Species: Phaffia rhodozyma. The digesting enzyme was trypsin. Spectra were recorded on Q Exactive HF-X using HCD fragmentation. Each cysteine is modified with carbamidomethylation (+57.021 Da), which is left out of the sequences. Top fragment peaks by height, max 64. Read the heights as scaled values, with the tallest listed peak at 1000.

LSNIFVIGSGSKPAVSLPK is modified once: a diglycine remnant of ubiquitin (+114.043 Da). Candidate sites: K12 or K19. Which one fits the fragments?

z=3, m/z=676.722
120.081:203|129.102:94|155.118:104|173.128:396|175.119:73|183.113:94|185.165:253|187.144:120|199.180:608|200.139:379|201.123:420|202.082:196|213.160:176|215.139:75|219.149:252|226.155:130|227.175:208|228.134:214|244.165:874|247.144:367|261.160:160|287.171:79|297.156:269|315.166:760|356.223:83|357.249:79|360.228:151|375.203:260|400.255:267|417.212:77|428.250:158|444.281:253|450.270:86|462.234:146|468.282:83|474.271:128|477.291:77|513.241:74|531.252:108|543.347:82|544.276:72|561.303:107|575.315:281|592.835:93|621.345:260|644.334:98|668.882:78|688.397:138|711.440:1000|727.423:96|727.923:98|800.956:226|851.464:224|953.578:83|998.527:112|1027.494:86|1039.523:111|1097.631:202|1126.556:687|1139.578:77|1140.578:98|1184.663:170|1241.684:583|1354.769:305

The residue carrying it is K12: LSNIFVIGSGSK[GG]PAVSLPK. When tested against y2 at 244.165, y4 at 444.281 and y7 at 711.440, the placement at K12 holds and the placement at K19 does not.

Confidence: almost certain, 99%
Fragment ions: imm F at 120.081, y1-18 at 129.102, a2 at 173.128, b2-18 at 183.113, int. VI-28 at 185.165, int. NI-28 at 200.139, b2 at 201.123, int. SN at 202.082, int. VI at 213.160, int. FV-28 at 219.149, y2-18 at 226.155, int. NI at 228.134, y2 at 244.165, int. FV at 247.144, int. IF at 261.160, a3 at 287.171, b3-18 at 297.156, b3 at 315.166, y7^2 at 356.223, y3 at 357.249, int. IFV at 360.228, int. NIF at 375.203, a4 at 400.255, b4 at 428.250, y4 at 444.281, int. SNIF at 462.234, y8-18^2 at 468.282, int. NIFV at 474.271, y8^2 at 477.291, y5 at 543.347, b5 at 575.315, y11^2 at 592.835, y12^2 at 621.345, y13-18^2 at 668.882, y7 at 711.440, y14^2 at 727.423, y14^2 iso1 at 727.923, y15^2 at 800.956, y8 at 953.578, y10 at 1097.631, y11 at 1184.663, y12 at 1241.684, y13 at 1354.769